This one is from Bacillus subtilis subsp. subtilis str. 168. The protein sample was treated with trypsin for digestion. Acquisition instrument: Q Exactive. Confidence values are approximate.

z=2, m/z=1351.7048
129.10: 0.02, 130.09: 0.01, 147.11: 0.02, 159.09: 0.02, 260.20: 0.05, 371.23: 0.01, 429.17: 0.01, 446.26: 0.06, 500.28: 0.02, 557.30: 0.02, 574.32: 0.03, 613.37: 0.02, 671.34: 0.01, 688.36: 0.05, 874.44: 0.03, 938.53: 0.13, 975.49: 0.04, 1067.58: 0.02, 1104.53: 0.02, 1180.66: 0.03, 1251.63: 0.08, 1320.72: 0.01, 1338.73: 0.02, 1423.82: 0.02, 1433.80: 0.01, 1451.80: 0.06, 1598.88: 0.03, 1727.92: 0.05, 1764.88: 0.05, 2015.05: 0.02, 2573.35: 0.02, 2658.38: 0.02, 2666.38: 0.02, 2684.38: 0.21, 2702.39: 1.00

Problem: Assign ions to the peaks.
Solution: 147.11 (y(1) +K), 260.20 (y(2) +L), 446.26 (y(4) +GE), 574.32 (y(5) +Q), 688.36 (y(6) +N), 874.44 (y(7) +W), 975.49 (y(8) +T), 1104.53 (y(9) +E), 1764.88 (y(15)), 2573.35 (y(22)), 500.28 (b(4)), 613.37 (b(5) +L), 938.53 (b(8) +PLD), 1067.58 (b(9) +E), 1180.66 (b(10) +I), 1338.73 (b(12) +AS), 1451.80 (b(13) +I), 1598.88 (b(14) +F), 1727.92 (b(15) +E), 2015.05 (b(17) +TW), 129.10 (y(1)-H2O), 130.09 (y(1)-NH3), 371.23 (y(3)-H2O), 557.30 (y(5)-NH3), 671.34 (y(6)-NH3), 1320.72 (b(12)-H2O), 1433.80 (b(13)-H2O), 1423.82 (a(13)), 2702.39 (precursor), 429.17 (internal NQGE), 159.09 (W immonium)

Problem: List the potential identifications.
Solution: ETLRLPLDEIASIFETWNQGELK
Estimated confidence: near certain